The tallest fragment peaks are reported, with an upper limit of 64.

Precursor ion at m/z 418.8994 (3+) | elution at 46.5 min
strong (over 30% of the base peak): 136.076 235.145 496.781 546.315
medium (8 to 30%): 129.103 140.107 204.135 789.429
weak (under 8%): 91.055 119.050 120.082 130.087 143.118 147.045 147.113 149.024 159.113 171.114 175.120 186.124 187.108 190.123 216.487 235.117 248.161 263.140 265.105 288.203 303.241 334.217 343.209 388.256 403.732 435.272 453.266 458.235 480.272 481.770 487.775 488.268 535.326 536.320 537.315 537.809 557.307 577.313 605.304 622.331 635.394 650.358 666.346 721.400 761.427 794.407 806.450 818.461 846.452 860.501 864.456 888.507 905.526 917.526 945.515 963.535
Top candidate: YVSVRDFK[+56.0262]GK
Confidence in the match: 90%
Calculated mass: 1253.6768 Da | Precursor error: -0.4 ppm | Explained intensity: 74% | Bond coverage: 9 of 9 | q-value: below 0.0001 | Protein match: Activated RNA polymerase II transcriptional coactivator p15 (SUB1, P53999) | Protein positions: 71-80 | Neutral mass: 1253.676 Da | Stretches of unproven order: none
Fragment assignments:
147.113 y1 +K
204.135 y2 +G
388.256 y3 +K[+56.0262]
535.326 y4 +F
650.358 y5 +D
806.450 y6 +R
403.732 y6²⁺
905.526 y7 +V
453.266 y7²⁺
496.781 y8²⁺ +S
546.315 y9²⁺ +V
263.140 b2 +YV
129.103 y1-H2O
130.087 y1-NH3
186.124 y2-H2O
187.108 y2-NH3
789.429 y6-NH3
487.775 y8-H2O²⁺
488.268 y8-NH3²⁺
537.315 y9-H2O²⁺
235.145 a2
343.209 int. SVR
458.235 int. SVRD
120.082 immonium F
136.076 immonium Y

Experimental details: Taxon: Homo sapiens. Conditions of this sample: strain: U2OS; material: cells (histone gel bands from total extract). Digest: trypsin. The peptide ions were fragmented by HCD; the mass spectrometer was Q Exactive HF.